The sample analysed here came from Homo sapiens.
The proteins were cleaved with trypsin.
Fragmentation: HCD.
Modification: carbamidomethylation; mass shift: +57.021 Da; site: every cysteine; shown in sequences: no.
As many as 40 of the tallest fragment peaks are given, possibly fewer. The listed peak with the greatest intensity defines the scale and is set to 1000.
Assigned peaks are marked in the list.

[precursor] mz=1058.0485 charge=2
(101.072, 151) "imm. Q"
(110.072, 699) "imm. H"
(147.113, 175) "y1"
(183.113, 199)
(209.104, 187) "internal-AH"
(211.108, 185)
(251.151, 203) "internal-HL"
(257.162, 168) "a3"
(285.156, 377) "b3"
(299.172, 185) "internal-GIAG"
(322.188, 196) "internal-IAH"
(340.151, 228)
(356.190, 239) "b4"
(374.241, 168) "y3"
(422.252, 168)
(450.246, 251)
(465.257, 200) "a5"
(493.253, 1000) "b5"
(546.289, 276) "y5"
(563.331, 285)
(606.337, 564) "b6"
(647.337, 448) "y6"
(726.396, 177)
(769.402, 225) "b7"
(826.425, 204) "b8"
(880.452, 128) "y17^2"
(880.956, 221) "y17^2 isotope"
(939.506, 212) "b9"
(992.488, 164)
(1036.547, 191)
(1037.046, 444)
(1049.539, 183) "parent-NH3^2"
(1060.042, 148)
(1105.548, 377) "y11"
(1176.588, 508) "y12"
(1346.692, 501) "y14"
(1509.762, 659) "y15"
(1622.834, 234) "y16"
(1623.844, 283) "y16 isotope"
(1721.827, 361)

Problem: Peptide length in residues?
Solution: Residues: 21.

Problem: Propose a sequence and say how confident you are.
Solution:
1. (carb)-AGIAHLYGIAGSTNVTGDQVK [99%]